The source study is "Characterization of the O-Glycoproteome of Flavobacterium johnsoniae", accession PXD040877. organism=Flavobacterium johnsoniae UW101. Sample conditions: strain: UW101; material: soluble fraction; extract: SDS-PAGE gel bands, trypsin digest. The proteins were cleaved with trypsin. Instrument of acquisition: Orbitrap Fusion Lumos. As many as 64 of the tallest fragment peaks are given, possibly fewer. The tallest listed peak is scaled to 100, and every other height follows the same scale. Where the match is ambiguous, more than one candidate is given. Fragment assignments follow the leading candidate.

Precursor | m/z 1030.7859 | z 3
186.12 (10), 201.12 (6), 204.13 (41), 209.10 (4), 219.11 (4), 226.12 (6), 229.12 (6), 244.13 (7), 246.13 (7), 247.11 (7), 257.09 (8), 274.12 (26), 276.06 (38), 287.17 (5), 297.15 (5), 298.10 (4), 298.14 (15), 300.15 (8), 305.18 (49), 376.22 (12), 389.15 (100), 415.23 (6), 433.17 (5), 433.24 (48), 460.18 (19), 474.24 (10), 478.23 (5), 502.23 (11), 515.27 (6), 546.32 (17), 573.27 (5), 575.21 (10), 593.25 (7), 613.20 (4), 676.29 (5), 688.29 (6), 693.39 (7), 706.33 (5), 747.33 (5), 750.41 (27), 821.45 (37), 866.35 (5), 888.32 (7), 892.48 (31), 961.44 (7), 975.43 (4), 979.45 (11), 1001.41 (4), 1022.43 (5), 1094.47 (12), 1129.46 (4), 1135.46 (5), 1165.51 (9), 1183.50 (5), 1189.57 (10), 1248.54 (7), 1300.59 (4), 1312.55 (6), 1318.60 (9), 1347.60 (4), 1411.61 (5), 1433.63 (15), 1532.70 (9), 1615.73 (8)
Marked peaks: 186.12 is y2-H2O, 201.12 is int DL-CO, 204.13 is y2, 209.10 is int HA, 219.11 is int M[+15.9949]V-CO, 229.12 is int DL, 244.13 is int DK, 246.13 is a2, 247.11 is int M[+15.9949]V, 274.12 is b2, 276.06 is int C[+57.0215]D, 287.17 is y3-H2O, 298.10 is int C[+57.0215]H, 300.15 is int DLA, 305.18 is y3, 376.22 is y4, 389.15 is b3, 415.23 is y5-H2O, 433.17 is int DAM[+15.9949]V, 433.24 is y5, 460.18 is int C[+57.0215]DLA, 474.24 is a4, 478.23 is int ADKY, 502.23 is b4, 515.27 is y11²⁺, 546.32 is y6, 573.27 is b5, 688.29 is b6, 693.39 is y7, 750.41 is y8, 821.45 is y9, 892.48 is y10, 961.44 is b8-H2O, 979.45 is b8, 1094.47 is b9, 1135.46 is b19²⁺, 1165.51 is b10, 1189.57 is y12, 1300.59 is y13-H2O, 1312.55 is b11, 1318.60 is y13, 1411.61 is b12, 1433.63 is y14, 1532.70 is y15
Peptide call: IC[+57.0215]DLADKYDAM[+15.9949]VM[+15.9949]VDEC[+57.0215]HAAGFIGATGK, secure, 99%
Elemental formula: C130H204N34O45S4
Precursor mass error: -7.9 ppm
Share of listed intensity explained: 85%
Bond coverage: 24 of 27
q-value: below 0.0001
Protein: 2-amino-3-ketobutyrate coenzyme A ligase (kbl, A5FM40)
Protein positions: 196-223
Neutral mass: 3089.336 Da
Order not shown by the fragments: I1-C2, K7-Y8, G27-K28